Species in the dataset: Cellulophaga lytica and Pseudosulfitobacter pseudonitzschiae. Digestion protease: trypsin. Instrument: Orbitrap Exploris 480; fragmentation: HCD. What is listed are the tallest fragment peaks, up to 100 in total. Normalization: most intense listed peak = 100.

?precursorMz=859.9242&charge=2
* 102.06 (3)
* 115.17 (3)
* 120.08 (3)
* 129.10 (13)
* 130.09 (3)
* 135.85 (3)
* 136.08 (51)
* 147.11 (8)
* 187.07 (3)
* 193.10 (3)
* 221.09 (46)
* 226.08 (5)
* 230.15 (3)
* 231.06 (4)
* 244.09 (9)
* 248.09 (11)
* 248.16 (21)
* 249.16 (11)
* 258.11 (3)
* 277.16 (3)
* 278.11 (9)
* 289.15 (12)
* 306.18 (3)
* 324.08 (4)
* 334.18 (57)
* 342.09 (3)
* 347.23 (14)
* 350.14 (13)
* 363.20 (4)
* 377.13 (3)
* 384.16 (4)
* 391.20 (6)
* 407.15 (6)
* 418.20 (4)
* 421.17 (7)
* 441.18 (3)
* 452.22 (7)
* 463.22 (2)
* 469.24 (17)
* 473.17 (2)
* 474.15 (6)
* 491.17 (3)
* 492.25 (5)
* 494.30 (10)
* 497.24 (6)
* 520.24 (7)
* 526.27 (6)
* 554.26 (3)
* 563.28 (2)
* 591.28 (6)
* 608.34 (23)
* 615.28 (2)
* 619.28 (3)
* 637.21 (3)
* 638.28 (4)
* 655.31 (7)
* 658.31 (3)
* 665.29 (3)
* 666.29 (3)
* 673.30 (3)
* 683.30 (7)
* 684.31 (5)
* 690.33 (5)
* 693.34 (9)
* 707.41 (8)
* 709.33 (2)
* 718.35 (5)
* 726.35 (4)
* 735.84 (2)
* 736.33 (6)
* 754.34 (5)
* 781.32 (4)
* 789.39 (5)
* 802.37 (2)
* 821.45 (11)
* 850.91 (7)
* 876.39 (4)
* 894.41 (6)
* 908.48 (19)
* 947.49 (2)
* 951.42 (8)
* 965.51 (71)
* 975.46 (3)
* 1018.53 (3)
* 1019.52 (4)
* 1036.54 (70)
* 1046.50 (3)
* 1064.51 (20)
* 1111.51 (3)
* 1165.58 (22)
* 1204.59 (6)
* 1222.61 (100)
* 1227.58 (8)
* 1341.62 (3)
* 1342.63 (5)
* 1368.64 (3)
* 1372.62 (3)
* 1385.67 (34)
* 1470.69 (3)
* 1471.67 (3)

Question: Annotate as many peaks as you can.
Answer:
147.11: y1 +K
248.16: y2 +T
347.23: y3 +V
494.30: y4 +F
608.34: y5 +N
707.41: y6 +V
821.45: y7 +N
908.48: y8 +S
965.51: y9 +G
1036.54: y10 +A
1165.58: y11 +E
1222.61: y12 +G
1385.67: y13 +Y
693.34: y13(2+)
221.09: b2 +YG
334.18: b3 +L
497.24: b4 +Y
554.26: b5 +G
683.30: b6 +E
754.34: b7 +A
1111.51: b11
1372.62: b13 +NF
1471.67: b14 +V
129.10: y1-H2O
130.09: y1-NH3
230.15: y2-H2O
947.49: y9-H2O
1018.53: y10-H2O
1019.52: y10-NH3
1204.59: y12-H2O
1368.64: y13-NH3
665.29: b6-H2O
736.33: b7-H2O
193.10: a2
306.18: a3
469.24: a4
655.31: a6
726.35: a7
850.91: precursor-H2O(2+)
187.07: int GE
249.16: int LY-CO
258.11: int GEA
277.16: int LY
350.14: int YGE
391.20: int GLYG
421.17: int YGEA
463.22: int LYGE
102.06: immonium E
120.08: immonium F
136.08: immonium Y

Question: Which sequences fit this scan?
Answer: YGLYGEAGSNVNFVTK
Posterior probability: 0.99
Alternatives: none close

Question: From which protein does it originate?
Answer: Diaminopimelate epimerase (dapF, F0REQ0, Cellulophaga lytica), residues 160 to 175.

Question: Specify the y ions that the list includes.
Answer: y1, y2, y3, y4, y5, y6, y7, y8, y9, y10, y11, y12 and y13.

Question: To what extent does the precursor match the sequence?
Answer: The calculated m/z comes out at 859.9229, for an error of +1.6 ppm.